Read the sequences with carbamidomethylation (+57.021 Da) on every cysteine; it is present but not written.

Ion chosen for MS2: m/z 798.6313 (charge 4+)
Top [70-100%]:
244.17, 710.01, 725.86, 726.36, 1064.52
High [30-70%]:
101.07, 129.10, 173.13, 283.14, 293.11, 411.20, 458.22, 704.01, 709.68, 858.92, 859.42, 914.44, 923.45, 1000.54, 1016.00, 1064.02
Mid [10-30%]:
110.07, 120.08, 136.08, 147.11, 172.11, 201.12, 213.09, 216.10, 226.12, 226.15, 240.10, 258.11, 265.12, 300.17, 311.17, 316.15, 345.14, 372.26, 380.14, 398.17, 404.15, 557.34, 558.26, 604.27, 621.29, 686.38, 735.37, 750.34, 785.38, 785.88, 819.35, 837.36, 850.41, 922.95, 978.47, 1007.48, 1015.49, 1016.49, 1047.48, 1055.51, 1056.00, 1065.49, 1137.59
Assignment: LSQEYESIDPGQQFTW[Oxidation]EHSNLEANKPK (confidence 0.70) or none of these (confidence 0.30)
Measured neutral mass: 3190.496 Da
Identified fragments: immonium Q (101.07), immonium H (110.07), immonium F (120.08), y1-H2O (129.10), immonium Y (136.08), y1 (147.11), a2 (173.13), b2 (201.12), DP internal (213.09), SQ internal (216.10), y2-H2O (226.15), QE-H2O internal (240.10), y2 (244.17), QE internal (258.11), EY-CO internal (265.12), PGQ internal (283.14), EY internal (293.11), b3-H2O (311.17), SID internal (316.15), SQE internal (345.14), y3 (372.26), YES internal (380.14), DPGQ internal (398.17), PGQQ internal (411.20), b4 (458.22), y5 (557.34), PGQQF internal (558.26), b5-NH3 (604.27), b5 (621.29), y6 (686.38), y18^3 (709.68), y18^3 M+1 (710.01), y12-H2O^2 (725.86), y12-NH3^2 (726.36), b6 (750.34), y13^2 (785.38), b7-H2O (819.35), b7 (837.36), y14-NH3^2 (850.41), y14^2 (858.92), y14^2 M+1 (859.42), y15-NH3^2 (914.44), y15^2 (922.95), y15^2 M+1 (923.45), y16-NH3^2 (978.47), y9 (1000.54), y17^2 (1015.49), y17^2 M+1 (1016.00), y18-NH3^2 (1055.51), y18^2 (1064.02), y18^2 M+1 (1064.52), y10 (1137.59)

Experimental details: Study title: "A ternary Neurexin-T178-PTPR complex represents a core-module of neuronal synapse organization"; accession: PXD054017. Species in the dataset: Mus musculus and Rattus norvegicus. The proteins underwent trypsin digestion.